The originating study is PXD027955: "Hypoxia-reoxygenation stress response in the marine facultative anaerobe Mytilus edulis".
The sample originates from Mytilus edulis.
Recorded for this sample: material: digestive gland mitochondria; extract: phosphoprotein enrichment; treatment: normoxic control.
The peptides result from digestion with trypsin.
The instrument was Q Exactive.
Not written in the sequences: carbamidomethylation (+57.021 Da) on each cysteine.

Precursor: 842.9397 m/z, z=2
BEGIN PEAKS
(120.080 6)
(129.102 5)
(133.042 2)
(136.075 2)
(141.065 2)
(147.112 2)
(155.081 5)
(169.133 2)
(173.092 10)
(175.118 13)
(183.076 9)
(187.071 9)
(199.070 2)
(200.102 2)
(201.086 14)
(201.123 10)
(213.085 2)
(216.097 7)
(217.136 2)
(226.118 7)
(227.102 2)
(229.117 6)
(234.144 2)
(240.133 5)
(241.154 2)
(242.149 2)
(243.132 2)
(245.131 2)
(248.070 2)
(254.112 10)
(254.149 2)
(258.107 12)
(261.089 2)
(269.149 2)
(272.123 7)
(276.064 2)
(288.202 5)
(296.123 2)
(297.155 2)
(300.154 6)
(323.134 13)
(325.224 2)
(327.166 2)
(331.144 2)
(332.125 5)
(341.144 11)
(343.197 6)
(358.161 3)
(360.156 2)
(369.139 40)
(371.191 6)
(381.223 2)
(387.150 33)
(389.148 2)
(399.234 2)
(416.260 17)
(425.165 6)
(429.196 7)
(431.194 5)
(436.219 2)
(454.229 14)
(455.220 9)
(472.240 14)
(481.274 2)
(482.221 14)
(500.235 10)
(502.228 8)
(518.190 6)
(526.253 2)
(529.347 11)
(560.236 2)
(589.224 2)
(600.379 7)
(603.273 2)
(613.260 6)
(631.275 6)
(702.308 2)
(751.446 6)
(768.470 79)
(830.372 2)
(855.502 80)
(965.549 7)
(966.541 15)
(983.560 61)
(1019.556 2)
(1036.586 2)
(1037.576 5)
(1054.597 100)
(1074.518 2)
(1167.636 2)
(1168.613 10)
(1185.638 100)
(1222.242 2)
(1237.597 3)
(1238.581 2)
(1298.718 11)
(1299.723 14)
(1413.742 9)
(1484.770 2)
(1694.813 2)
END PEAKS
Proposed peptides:
1. EAADIMAQSPAAIQLR (near certain, 99%)
Monoisotopic mass: 1683.8614 Da
Mass error: +2.0 ppm
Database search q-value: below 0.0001
Precursor neutral mass: 1683.865 Da
Fragment assignments: {"a2": 173.092, "y1": 175.118, "b2-H2O": 183.076, "int AD": 187.071, "int AQ": 200.102, "b2": 201.086, "int DI-CO": 201.123, "int QS": 216.097, "int IM-CO": 217.136, "int DI": 229.117, "int PAA": 240.133, "int IQ": 242.149, "int IM": 245.131, "b3-H2O": 254.112, "int AAD": 258.107, "b3": 272.123, "y2": 288.202, "int ADI": 300.154, "int SPAA": 327.166, "int MAQ": 331.144, "int DIM": 360.156, "b4-H2O": 369.139, "int AADI": 371.191, "b4": 387.150, "y3-NH3": 399.234, "y3": 416.260, "int ADIM": 431.194, "a5": 472.240, "int PAAIQ": 481.274, "b5-H2O": 482.221, "b5": 500.235, "y4": 529.347, "y5": 600.379, "b6-H2O": 613.260, "b6": 631.275, "b7": 702.308, "y7-NH3": 751.446, "y7": 768.470, "b8": 830.372, "y8": 855.502, "y9-H2O": 965.549, "y9-NH3": 966.541, "y9": 983.560, "y10-H2O": 1036.586, "y10-NH3": 1037.576, "y10": 1054.597, "y11-H2O": 1167.636, "y11-NH3": 1168.613, "y11": 1185.638, "y12": 1298.718, "y12 13C": 1299.723, "y13": 1413.742}